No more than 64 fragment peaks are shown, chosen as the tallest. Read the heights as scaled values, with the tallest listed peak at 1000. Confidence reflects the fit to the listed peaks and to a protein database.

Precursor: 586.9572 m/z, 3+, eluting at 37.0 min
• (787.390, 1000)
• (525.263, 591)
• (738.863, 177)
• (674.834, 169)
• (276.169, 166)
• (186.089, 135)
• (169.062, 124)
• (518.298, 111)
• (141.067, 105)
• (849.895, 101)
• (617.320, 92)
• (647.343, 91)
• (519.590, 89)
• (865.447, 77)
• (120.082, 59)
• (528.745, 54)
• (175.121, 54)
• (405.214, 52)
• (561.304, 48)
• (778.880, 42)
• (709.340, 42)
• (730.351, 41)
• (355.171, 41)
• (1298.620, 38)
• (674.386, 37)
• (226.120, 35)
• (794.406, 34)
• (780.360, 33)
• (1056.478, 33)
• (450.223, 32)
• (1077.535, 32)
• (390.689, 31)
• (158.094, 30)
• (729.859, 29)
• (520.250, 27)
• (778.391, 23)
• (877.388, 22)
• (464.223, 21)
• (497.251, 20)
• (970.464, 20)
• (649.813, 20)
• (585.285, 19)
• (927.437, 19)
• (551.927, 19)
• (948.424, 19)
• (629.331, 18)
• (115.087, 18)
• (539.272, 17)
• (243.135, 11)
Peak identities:
ion	m/z
y1 +R	175.121
y2 +T	276.169
y3 +E	405.214
y4 +L	518.298
y5 +E	647.343
y6 +F	794.406
y7 +A	865.447
y9 +PD	1077.535
y9²⁺	539.272
y10²⁺ +R	617.320
y11²⁺ +D	674.834
y12²⁺ +Q	738.863
y13²⁺ +P	787.390
y13³⁺	525.263
b2 +AN	186.089
y5-H2O	629.331
y12-H2O²⁺	729.859
y12-NH3²⁺	730.351
y13-H2O²⁺	778.391
y13-NH3²⁺	778.880
b2-NH3	169.062
b8-NH3	877.388
b9-NH3	948.424
a2	158.094
int PQ	226.120
int EL	243.135
int PQDR	497.251
imm F	120.082
Best candidate: ANPQDRPDAFELETR [99%]
Modifications: none
Elemental formula: C74H115N23O27
Precursor mass error: +9.4 ppm
Explained intensity: 79%
Bonds covered: 12 of 14
Source protein: Serine/threonine-protein kinase 35 (STK35, Q8TDR2)
Residues the ladder does not order: A1-N2, P7-D8

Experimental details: In terms of species, the sample is from Homo sapiens. Fragmentation was done with HCD.